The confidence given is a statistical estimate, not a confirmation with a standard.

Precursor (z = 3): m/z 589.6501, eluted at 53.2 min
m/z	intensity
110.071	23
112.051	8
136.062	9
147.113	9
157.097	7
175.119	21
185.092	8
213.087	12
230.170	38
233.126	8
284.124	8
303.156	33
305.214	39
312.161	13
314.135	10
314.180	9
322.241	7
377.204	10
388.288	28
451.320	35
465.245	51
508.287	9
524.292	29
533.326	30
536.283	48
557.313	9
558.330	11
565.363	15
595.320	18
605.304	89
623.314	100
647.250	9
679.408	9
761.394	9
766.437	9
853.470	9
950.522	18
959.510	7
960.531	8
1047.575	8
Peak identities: 451.320 y1 +K[TMTpro], 565.363 y2 +N, 679.408 y3 +N, 766.437 y4 +S, 853.470 y5 +S, 950.522 y6 +P, 1047.575 y7 +P, 524.292 y7++, 465.245 b1 +[TMTpro]-C[Carbamidomethyl], 536.283 b2 +A, 623.314 b3 +S, 605.304 b3-H2O, 508.287 a2, 595.320 a3, 157.097 internal SP-CO, 185.092 internal SP, 305.214 cleaved tag
Proposed peptide: [TMTpro]-C[Carbamidomethyl]ASPPPSSNNK[TMTpro] - 99%
Calculated mass: 1765.9278 Da | Bonds covered: 10 of 10 | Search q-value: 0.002 | Taxon: Homo sapiens | Precursor neutral mass: 1765.928 Da | Cleavage: one end was not made by the enzyme

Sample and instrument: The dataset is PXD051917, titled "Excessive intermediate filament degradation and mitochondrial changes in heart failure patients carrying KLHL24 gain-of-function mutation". This sample is of Homo sapiens origin. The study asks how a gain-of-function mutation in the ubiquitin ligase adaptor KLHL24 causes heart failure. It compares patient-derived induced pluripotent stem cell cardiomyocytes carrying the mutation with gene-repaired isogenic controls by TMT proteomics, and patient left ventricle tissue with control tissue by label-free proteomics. The enzyme used for digestion was trypsin. Data were collected with HCD fragmentation on Orbitrap Exploris 480.